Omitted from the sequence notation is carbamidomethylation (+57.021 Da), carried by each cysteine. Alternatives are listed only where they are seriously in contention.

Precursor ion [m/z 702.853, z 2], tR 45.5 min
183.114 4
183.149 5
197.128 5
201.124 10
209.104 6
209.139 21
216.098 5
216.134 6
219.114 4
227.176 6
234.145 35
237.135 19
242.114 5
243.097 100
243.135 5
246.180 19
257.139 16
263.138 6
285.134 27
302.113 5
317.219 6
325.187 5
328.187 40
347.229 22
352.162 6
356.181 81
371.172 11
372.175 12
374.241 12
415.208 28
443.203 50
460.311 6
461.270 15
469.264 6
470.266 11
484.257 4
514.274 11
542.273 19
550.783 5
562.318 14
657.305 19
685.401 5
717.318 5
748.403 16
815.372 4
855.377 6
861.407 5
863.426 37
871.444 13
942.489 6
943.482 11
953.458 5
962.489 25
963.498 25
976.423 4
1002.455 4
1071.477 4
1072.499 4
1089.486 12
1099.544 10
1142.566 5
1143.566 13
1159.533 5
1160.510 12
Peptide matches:
* SAFHVDWTSGAVK 99%
PTMs: none | Bonds covered: 9 of 12 | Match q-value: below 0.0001 | From protein: Uncharacterized protein (LMXM_34_3900, E9B6R8) | Protein's organism: Leishmania mexicana | Precursor neutral mass: 1403.691 Da
Annotation: 216.10 (int(SGA)); 246.18 (y(2)); 317.22 (y(3)); 352.16 (int(HVD)); 374.24 (y(4)); 415.21 (a(4)); 443.20 (b(4)); 461.27 (y(5)); 514.27 (a(5)); 542.27 (b(5)); 562.32 (y(6)); 657.31 (b(6)); 748.40 (y(7)); 863.43 (y(8)); 962.49 (y(9)); 963.50 (y(9) M+1); 1099.54 (y(10)); 1159.53 (b(11))

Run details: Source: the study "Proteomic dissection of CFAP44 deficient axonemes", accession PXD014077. The sample material stems from Leishmania mexicana MHOM/GT/2001/U1103. Experimental condition: strain: MHOM/GT/2001/U1103 Cas9 T7; material: flagellar skeletons (axonemes) of promastigotes; genotype: parental (Cas9 T7); extract: detergent- and salt-insoluble flagellar skeleton fraction. The enzyme used for digestion was trypsin. MS2 spectra: HCD, acquired on Q Exactive.